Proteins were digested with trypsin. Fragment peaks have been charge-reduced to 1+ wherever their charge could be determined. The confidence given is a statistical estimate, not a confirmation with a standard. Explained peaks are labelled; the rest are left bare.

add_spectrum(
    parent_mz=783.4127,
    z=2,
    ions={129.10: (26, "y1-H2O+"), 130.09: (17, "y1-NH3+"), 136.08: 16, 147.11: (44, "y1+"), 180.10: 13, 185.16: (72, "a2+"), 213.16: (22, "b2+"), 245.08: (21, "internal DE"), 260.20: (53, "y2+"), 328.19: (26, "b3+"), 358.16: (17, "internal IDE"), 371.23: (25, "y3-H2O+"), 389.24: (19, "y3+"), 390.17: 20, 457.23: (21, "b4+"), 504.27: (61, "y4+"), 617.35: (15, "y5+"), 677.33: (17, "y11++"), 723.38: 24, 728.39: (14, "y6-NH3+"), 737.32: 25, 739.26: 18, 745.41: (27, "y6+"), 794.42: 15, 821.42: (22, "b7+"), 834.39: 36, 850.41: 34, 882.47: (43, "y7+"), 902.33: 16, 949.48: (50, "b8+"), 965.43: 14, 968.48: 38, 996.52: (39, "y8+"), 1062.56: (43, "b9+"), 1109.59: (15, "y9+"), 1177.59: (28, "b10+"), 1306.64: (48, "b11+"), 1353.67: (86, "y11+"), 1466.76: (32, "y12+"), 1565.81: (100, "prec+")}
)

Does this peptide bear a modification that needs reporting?
Yes. Modification(s): deamidation on N10.

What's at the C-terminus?
It is lysine (K).

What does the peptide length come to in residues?
Its length is 13 residues.

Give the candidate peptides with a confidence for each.
VIDELNHQIN[Deamidated]ELK, probability 99%